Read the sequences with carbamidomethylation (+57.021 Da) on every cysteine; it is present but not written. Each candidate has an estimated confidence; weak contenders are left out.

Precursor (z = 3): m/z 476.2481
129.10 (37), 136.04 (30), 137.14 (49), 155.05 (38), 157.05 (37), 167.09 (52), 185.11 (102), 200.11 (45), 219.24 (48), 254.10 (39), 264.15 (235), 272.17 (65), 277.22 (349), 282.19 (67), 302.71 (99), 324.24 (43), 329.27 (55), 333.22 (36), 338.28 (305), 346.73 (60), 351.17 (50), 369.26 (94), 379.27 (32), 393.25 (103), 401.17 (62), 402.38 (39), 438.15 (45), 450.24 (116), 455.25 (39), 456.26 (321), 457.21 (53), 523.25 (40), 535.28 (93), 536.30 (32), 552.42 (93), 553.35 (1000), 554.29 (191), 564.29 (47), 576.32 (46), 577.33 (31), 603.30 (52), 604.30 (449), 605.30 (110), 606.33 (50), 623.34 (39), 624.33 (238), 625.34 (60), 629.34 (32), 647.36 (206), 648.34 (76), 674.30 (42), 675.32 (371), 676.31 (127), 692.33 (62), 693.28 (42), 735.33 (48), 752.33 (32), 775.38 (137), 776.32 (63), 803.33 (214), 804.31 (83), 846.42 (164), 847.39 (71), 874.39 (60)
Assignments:
185.11	y1 +R[Label:13C(6)15N(4)]
282.19	y2 +P
369.26	y3 +S
456.26	y4 +S
553.35	y5 +P
277.22	y5++
624.33	y6 +A
752.33	y7 +Q
264.15	b2 +R[Label:13C(6)15N(4)]P
393.25	b3 +E
450.24	b4 +G
604.30	b6 +PG
302.71	b6++
675.32	b7 +A
338.28	b7++
803.33	b8 +Q
874.39	b9 +A
167.09	y1-H2O
351.17	y3-H2O
535.28	y5-H2O
647.36	a7
457.21	y4 M+1
554.29	y5 M+1
605.30	b6 M+1
625.34	y6 M+1
676.31	b7 M+1
804.31	b8 M+1
Peptide: R[Label:13C(6)15N(4)]PEGPGAQAPSSPR[Label:13C(6)15N(4)] (very high)
Modified residues: a heavy SILAC label on R1 and a heavy SILAC label on R14; Molecular formula: C46[13C]12H95N13[15N]8O20; Theoretical neutral mass: 1425.7228 Da; Error: -0.2 ppm; Cleavages seen: 11 of 13; Source protein: Alpha-taxilin (TXLNA, P40222); Protein positions: 504-517; Species: Homo sapiens

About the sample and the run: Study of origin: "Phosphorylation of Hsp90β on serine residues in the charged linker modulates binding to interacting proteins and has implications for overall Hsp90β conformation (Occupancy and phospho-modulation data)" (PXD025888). The sample under study is from Homo sapiens. Acquired on Orbitrap Fusion. Fragment masses are of low resolution, good to about 0.5 m/z.